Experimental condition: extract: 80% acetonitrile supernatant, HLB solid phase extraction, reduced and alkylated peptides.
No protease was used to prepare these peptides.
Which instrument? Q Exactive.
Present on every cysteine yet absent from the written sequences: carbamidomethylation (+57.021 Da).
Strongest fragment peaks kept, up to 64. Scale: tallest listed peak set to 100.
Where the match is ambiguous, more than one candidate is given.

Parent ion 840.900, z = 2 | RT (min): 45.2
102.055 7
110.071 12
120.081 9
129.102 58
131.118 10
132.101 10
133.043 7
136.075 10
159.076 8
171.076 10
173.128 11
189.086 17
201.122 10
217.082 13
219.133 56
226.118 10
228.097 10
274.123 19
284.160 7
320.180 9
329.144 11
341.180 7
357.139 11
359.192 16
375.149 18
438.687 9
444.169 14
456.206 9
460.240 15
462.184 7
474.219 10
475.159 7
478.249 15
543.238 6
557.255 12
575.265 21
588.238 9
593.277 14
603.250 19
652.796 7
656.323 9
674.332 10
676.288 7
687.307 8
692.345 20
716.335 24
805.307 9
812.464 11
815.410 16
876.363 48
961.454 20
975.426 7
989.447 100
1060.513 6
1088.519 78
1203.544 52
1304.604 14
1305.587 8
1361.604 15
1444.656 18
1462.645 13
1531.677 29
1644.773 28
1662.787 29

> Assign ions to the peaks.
{"132.101": "y1 +L", "219.133": "y2 +S", "320.180": "y3 +T", "478.249": "y5 +TG", "593.277": "y6 +D", "692.345": "y7 +V", "274.123": "b2 +LC", "676.288": "b6", "876.363": "b8 +EA", "438.687": "b8++", "989.447": "b9 +I", "1088.519": "b10 +V", "1203.544": "b11 +D", "1304.604": "b12 +T", "652.796": "b12++", "1361.604": "b13 +G", "201.122": "y2-H2O", "359.192": "y4-H2O", "460.240": "y5-H2O", "575.265": "y6-H2O", "674.332": "y7-H2O", "1444.656": "b14-H2O", "1531.677": "b15-H2O", "961.454": "a9", "159.076": "int. TG", "171.076": "int. TS-H2O", "189.086": "int. TS", "217.082": "int. DT", "375.149": "int. DTGT", "102.055": "Imm-E", "133.043": "Imm-C(cam)"}

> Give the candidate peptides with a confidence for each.
LCKGGCEAIVDTGTSL
How sure: 99%

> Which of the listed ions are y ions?
y1, y2, y3, y5, y6 and y7.

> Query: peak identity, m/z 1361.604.
The ion b13 accounts for m/z 1361.604: the first 13 residues (LCKGGCEAIVDTG), charge 1+.

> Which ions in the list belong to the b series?
b2, b6, b8, b9, b10, b11, b12 and b13.